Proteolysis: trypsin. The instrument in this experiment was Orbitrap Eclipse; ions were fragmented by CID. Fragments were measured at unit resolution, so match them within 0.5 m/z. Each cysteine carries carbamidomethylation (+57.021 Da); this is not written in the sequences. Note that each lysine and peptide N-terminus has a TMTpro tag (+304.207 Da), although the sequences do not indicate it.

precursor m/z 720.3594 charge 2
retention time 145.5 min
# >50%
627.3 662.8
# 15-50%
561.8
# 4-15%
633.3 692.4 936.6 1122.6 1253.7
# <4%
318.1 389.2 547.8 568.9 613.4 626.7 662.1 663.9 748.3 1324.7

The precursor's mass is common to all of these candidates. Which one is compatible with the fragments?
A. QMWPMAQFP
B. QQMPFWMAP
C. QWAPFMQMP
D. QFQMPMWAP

Candidate B, QQMPFWMAP. The b and y ions that match come to 1 for A, 8 for B, 1 for C and 3 for D.

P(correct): 99%
Assignments:
748.3 y6
692.4 b3
936.6 b5
1122.6 b6
1253.7 b7
1324.7 b8
633.3 y5-H2O